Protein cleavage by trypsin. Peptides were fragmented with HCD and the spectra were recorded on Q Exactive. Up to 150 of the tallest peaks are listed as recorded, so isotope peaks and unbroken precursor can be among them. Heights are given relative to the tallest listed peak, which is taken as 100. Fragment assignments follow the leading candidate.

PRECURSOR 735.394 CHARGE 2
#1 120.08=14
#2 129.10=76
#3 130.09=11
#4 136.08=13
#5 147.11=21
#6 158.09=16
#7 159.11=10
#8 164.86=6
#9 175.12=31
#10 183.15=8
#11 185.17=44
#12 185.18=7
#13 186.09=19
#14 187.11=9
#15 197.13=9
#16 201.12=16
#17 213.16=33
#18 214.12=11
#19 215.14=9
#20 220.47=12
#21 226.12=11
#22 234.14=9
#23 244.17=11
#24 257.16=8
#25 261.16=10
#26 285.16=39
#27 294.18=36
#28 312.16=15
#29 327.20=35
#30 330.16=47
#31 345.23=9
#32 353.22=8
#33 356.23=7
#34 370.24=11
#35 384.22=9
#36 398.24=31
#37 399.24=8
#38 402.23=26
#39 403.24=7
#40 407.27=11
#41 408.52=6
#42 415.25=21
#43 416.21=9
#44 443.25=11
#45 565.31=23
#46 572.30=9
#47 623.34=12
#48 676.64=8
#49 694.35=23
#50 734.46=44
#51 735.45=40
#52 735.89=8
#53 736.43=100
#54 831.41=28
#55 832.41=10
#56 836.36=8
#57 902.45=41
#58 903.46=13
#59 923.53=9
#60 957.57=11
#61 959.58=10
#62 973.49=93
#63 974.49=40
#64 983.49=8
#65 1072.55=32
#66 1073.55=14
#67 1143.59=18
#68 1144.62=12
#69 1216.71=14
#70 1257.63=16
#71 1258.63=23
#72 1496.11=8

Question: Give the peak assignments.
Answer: 175.12: y1 +R; 565.31: y4 +IYN; 694.35: y5 +E; 831.41: y6 +H; 416.21: y6++; 902.45: y7 +A; 973.49: y8 +A; 1072.55: y9 +V; 1143.59: y10 +A; 572.30: y10++; 1257.63: y11 +N; 213.16: b2 +IV; 327.20: b3 +N; 398.24: b4 +A; 158.09: y1-NH3; 185.17: a2; 370.24: a4; 186.09: internal-NA; 214.12: internal-VN; 285.16: internal-VNA; 384.22: internal-VNAV; 136.08: immonium Y; 399.24: b4 13C; 832.41: y6 13C; 903.46: y7 13C; 974.49: y8 13C; 1073.55: y9 13C; 1258.63: y11 13C

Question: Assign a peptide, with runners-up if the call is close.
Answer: {"IVNAVAAHEIYNR": "confident, 99%"}

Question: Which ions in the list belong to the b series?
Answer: b2, b3 and b4.

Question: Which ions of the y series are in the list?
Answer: y1, y4, y5, y6, y7, y8, y9, y10 and y11.